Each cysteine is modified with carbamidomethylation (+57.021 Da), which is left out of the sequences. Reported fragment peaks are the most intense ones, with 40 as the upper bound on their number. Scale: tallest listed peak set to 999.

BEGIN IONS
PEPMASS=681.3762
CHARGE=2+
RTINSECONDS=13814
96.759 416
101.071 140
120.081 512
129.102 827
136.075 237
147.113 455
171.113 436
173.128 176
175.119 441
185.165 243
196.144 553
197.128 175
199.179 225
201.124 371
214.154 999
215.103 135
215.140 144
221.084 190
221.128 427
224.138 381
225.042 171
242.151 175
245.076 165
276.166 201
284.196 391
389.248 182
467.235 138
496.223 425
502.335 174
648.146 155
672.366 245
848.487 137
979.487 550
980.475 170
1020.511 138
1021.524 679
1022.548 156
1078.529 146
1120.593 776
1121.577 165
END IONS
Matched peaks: y1 +R at 175.119 | y2 +T at 276.166 | y3 +L at 389.248 | y4 +L at 502.335 | y8 at 1021.524 | y9 +V at 1120.593 | b2 +QI at 242.151 | b2-H2O at 224.138 | a1 at 101.071 | a2 at 214.154 | p-H2O++ at 672.366 | immonium F at 120.081
Possible identities:
1) QIVDEQFLLTR 0.99
Mods: none; Elemental formula: C61H100N16O19; Theoretical neutral mass: 1360.7351 Da; Precursor error: +2.0 ppm; Intensity explained: 38%; Cleavages seen: 6 of 10; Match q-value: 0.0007; Source protein: Very long-chain specific acyl-CoA dehydrogenase, mitochondrial (TRIADDRAFT_20833, B3RN56); Location: 536-546; Precursor neutral mass: 1360.738 Da; Order taken from the database: Q1-I2, D4-F7

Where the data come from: Taxonomy: Trichoplax sp. H2. Recorded for this sample: material: whole animals. Digested with trypsin. Acquisition details: instrument Q Exactive, fragmentation HCD.